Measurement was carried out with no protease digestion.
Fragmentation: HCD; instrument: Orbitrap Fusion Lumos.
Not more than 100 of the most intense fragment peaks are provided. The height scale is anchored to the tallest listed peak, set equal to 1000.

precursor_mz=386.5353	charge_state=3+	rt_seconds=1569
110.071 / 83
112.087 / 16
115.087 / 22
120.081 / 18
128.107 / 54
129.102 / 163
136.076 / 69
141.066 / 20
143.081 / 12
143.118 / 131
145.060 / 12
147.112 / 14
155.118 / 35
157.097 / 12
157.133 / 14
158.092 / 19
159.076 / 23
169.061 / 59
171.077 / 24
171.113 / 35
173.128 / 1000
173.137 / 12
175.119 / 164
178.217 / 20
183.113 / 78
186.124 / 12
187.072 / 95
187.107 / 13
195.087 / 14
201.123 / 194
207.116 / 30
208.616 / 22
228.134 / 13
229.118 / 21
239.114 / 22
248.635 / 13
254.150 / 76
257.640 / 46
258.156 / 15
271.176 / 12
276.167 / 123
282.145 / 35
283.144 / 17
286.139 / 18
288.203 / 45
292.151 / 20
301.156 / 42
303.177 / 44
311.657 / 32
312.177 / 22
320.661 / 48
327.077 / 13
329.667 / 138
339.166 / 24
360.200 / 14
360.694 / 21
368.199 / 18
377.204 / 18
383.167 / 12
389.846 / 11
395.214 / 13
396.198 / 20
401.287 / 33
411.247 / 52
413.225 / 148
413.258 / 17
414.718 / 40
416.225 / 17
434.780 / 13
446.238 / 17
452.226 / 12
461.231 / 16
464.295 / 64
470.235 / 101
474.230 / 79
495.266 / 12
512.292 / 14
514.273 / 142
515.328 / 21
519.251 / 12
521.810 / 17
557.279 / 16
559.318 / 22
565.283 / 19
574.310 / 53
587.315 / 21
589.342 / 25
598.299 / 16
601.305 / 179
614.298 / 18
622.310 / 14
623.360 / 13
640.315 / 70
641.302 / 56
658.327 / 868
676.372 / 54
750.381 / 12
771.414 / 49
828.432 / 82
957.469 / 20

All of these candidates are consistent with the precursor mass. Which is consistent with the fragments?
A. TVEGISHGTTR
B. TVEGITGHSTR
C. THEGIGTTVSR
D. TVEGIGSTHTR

(D)

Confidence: high, 99%
Fragment assignments: 173.128 is a2, 658.327 is y6, 201.123 is b2, 601.305 is y5, 175.119 is y1, 413.225 is y3, 514.273 is y4, 329.667 is y6^2+, 143.118 is internal GI-CO, 276.167 is y2, 470.235 is y9-H2O^2+, 187.072 is internal EG, 110.071 is Imm-H, 828.432 is y8, 183.113 is b2-H2O, 640.315 is y6-H2O, 169.061 is internal EG-H2O, 641.302 is y6-NH3, 771.414 is y7, 320.661 is y6-H2O^2+, 257.640 is y4^2+, 301.156 is y5^2+, 414.718 is y8^2+, 171.113 is internal GI, 207.116 is y3^2+, 159.076 is internal EG-CO, 239.114 is internal TH, 229.118 is internal VE, 396.198 is y3-NH3, 957.469 is y9, 292.151 is y5-H2O^2+, 158.092 is y1-NH3, 286.139 is internal VEG, 377.204 is y7-H2O^2+, 112.087 is Imm-R-NH3, 258.156 is y2-H2O, 228.134 is internal GIG, 248.635 is y4-H2O^2+, 395.214 is y3-H2O, 383.167 is internal GSTH, 145.060 is internal GS